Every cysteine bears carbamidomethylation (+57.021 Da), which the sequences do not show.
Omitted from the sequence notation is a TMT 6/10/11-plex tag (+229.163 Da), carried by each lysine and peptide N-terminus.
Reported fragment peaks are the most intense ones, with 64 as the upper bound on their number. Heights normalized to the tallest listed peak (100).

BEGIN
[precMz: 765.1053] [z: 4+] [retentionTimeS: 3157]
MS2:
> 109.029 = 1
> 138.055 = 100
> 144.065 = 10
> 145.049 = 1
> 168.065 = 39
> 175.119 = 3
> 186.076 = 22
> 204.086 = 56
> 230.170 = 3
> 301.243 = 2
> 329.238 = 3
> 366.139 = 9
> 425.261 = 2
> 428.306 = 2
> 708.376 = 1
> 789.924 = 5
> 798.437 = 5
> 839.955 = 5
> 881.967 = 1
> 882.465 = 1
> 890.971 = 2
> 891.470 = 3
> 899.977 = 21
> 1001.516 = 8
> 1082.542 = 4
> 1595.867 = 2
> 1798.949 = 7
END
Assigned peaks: 175.119 -> y1 +R | 425.261 -> y3 +HL | 708.376 -> y6 +PGE | 329.238 -> b1 +V | 428.306 -> b2 +V | 301.243 -> a1 | 138.055 -> ox HexNAc fragment | 144.065 -> ox HexNAc fragment | 168.065 -> ox HexNAc-2H2O | 186.076 -> ox HexNAc-H2O | 204.086 -> ox HexNAc | 366.139 -> ox HexHexNAc | 798.437 -> Y0++ | 899.977 -> Y1++ | 1001.516 -> Y2++ | 1082.542 -> Y3++ | 1595.867 -> Y0 | 1798.949 -> Y1 | 230.170 -> intact tag
Ranking: {"VVN(HexNAc4Hex4)STTGPGEHLR isolated at M+1": "probable"}
Modified residues: an N-glycan of composition HexNAc4Hex4 on N3 | Chemical formula: C121[13C]4H207N24[15N]O62 | Matched intensity: 94% | Cleavages seen: 5 of 12 | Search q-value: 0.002 | Organism: Mus musculus | Measured neutral mass: 3056.392 Da (M+1 peak) | Order taken from the database: N3-G7, P8-E10, H11-L12

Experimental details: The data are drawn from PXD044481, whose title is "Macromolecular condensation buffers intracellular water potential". The biological material was derived from Mus musculus. Recorded for this sample: material: primary lung fibroblasts; tmt channels: control, hypoosmotic, hyperosmotic, low temperature, high temperature (duplicates) mixed in one run. The proteins were cleaved with trypsin. Acquisition: HCD on Q Exactive.